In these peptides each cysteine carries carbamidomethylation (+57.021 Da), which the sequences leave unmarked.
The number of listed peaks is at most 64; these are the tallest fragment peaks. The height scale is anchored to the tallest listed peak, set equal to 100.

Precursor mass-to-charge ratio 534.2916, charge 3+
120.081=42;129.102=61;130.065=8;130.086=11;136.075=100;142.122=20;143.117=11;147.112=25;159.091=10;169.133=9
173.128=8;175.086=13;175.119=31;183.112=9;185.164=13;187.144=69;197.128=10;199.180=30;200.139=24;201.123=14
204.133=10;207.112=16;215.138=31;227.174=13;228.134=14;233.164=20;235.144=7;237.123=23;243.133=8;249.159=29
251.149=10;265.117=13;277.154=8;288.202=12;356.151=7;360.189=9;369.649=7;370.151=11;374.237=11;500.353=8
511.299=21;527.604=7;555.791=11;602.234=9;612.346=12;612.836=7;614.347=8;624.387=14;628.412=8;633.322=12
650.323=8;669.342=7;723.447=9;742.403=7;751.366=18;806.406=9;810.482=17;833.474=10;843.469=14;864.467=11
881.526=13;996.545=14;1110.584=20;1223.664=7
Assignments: y1 at 147.112, y3 at 374.237, y4 at 511.299, y5 at 624.387, y6 at 723.447, y7 at 810.482, y8 at 881.526, y9 at 996.545, y10 at 1110.584, y10^2 at 555.791, y11 at 1223.664, y11^2 at 612.346, b2 at 215.138, y1-H2O at 129.102, y1-NH3 at 130.086, b2-H2O at 197.128, b3-H2O at 360.189, a2 at 187.144, imm Y at 136.075
Likeliest peptide: LTYLNDASVLHNLK (99%)
Share of listed intensity explained: 44%
Bond coverage: 11 of 13
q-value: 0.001
Specificity: one end was not made by the enzyme
Order not fixed by the main ion series: L1-T2, N12-L13

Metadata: The sample was prepared from Nasonia vitripennis. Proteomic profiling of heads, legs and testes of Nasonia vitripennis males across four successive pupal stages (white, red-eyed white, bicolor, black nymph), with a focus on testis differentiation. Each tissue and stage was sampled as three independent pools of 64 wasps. Proteins were proteolysed with trypsin. The mass spectrometer used for acquisition was Q Exactive HF.